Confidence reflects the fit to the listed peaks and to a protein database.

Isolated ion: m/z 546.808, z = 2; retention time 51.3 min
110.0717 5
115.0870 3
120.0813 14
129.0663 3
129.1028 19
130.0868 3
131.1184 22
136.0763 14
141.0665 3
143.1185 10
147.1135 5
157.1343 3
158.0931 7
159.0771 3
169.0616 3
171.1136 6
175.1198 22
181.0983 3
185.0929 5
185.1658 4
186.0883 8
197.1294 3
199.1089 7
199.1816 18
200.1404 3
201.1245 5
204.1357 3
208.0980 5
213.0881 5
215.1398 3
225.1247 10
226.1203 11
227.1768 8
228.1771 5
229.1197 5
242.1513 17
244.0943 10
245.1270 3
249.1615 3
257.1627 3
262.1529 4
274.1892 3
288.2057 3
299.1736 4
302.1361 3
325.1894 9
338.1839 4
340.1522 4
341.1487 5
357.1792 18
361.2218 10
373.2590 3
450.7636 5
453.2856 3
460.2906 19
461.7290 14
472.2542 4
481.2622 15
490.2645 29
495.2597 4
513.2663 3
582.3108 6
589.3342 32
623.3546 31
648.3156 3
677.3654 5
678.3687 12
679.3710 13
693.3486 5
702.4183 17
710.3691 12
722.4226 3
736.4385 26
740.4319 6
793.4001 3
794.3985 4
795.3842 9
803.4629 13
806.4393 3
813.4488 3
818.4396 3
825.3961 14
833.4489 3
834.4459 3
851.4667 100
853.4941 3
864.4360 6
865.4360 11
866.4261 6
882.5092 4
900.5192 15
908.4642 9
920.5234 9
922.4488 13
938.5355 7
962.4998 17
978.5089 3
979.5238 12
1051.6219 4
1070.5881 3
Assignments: 175.1198: y1+, 274.1892: y2+, 373.2590: y3+, 460.2906: y4+, 623.3546: y5+, 736.4385: y6+, 851.4667: y7+, 979.5238: y8+, 490.2645: y8++, 242.1513: b2+, 357.1792: b3+, 158.0931: y1-NH3+, 257.1627: y2-NH3+, 833.4489: y7-H2O+, 834.4459: y7-NH3+, 962.4998: y8-NH3+, 481.2622: y8-H2O++, 225.1247: b2-NH3+, 340.1522: b3-NH3+, 136.0763: Imm-Y
Proposed peptide: LQDLYSVVR
Chance of being right: 99%
Modifications: none; Molecular formula: C49H81N13O15; Calculated mass: 1091.5975 Da; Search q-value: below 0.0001; From protein: Collagen alpha-1(XVIII) chain (COL18A1, A0A6J2C5P1); Neutral mass: 1091.601 Da; Residues whose order the peaks leave open: none
Another precursor seems to contribute: KVPQVSTPTLVEVSR/3 at m/z 547.32, with 262.1529: y2+, 361.2218: y3+, 453.2856: b4+, 589.3342: y5+, 702.4183: y6+, 740.4319: b7+, 803.4629: y7+, 900.5192: y8+, 938.5355: b9+, 1051.6219: b10+

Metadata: The sample comes from Zalophus californianus. Protease for the digest: trypsin. Source instrument: Orbitrap Fusion Lumos.